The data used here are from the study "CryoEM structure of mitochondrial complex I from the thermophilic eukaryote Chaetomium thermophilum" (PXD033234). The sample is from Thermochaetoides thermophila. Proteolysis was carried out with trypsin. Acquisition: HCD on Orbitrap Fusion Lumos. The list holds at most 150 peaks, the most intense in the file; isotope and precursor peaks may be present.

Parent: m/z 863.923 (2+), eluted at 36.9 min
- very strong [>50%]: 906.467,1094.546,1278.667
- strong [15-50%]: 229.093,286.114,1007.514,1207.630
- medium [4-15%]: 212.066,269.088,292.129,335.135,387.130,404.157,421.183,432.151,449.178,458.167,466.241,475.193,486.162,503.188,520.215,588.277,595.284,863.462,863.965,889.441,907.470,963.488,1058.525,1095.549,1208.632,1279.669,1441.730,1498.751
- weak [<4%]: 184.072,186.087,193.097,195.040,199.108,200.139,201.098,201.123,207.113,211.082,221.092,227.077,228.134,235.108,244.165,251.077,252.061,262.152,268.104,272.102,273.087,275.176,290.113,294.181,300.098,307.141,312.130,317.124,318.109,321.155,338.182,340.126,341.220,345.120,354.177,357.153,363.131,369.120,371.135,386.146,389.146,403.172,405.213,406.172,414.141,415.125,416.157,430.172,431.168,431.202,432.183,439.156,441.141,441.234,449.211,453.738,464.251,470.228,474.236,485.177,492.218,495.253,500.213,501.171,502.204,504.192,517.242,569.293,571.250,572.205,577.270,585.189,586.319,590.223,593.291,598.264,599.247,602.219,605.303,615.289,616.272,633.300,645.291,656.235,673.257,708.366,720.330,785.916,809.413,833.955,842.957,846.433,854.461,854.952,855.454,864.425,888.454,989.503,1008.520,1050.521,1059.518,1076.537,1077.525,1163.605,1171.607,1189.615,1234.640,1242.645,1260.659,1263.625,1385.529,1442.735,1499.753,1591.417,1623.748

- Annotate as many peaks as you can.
  193.097 = int(GY-CO) | 199.108 = int(TP) | 201.098 = a2 | 201.123 = int(IS) | 207.113 = int(YA-CO) | 211.082 = b2-H2O | 212.066 = b2-NH3 | 221.092 = int(GY) | 229.093 = b2 | 235.108 = int(YA) | 268.104 = b3-H2O | 269.088 = b3-NH3 | 286.114 = b3 | 292.129 = int(QY) | 321.155 = y2-NH3 | 335.135 = int(NGY) | 338.182 = y2 | 405.213 = int(GYAI) | 406.172 = int(NGYA) | 421.183 = a4 | 431.168 = b4-H2O | 432.151 = b4-NH3 | 441.234 = int(PTLE) | 449.178 = b4 | 449.211 = y3-NH3 | 453.738 = y7²⁺ | 466.241 = y3 | 492.218 = a5 | 495.253 = y8-H2O²⁺ | 502.204 = b5-H2O | 503.188 = b5-NH3 | 504.192 = b5-NH3 13C | 520.215 = b5 | 569.293 = int(PTLEQ) | 577.270 = y4-H2O | 595.284 = y4 | 605.303 = a6 | 615.289 = b6-H2O | 616.272 = b6-NH3 | 633.300 = b6 | 708.366 = y5 | 720.330 = b7 | 809.413 = y6 | 888.454 = y7-H2O | 889.441 = y7-NH3 | 906.467 = y7 | 907.470 = y7 13C | 989.503 = y8-H2O | 1007.514 = y8 | 1008.520 = y8 13C | 1076.537 = y9-H2O | 1077.525 = y9-NH3 | 1094.546 = y9 | 1095.549 = y9 13C | 1189.615 = y10-H2O | 1207.630 = y10 | 1208.632 = y10 13C | 1260.659 = y11-H2O | 1278.667 = y11 | 1279.669 = y11 13C | 1441.730 = y12 | 1442.735 = y12 13C | 1498.751 = y13 | 1499.753 = y13 13C

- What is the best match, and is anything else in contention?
  1) NNGYAISTPTLEQYR, firm